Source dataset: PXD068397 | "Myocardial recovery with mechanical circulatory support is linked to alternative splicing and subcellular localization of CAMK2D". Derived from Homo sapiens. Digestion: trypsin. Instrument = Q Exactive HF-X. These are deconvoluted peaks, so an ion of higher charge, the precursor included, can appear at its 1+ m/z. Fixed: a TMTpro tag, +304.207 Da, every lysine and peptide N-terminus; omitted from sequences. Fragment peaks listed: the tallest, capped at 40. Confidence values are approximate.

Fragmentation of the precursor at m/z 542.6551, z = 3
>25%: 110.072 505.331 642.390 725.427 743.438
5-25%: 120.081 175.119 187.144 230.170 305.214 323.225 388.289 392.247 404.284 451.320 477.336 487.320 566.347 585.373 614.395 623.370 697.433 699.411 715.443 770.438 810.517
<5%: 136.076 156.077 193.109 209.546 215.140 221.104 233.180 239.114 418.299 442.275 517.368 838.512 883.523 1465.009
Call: SLHTLFGDK
Chance of being right: 99%
Modified residues: only the fixed ones; Monoisotopic mass: 1624.9434 Da; Mass error: +0.1 ppm; Intensity explained: 78%; Backbone bonds with an ion: 8 of 8; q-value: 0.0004; Species: Homo sapiens; Observed mass: 1624.943 Da; Residues the ladder does not order: none
Explained peaks: imm(H) 110.072, imm(F) 120.081, int(TL-CO) 187.144, int(TL) 215.140, int(HT-H2O) 221.104, int(HT) 239.114, cleaved tag 305.214, b1+ 392.247, y1+ 451.320, a2+ 477.336, b2-H2O+ 487.320, b2+ 505.331, y2+ 566.347, a3+ 614.395, y3+ 623.370, b3+ 642.390, a4+ 715.443, b4-H2O+ 725.427, b4+ 743.438, y4+ 770.438, b5-H2O+ 838.512, y5+ 883.523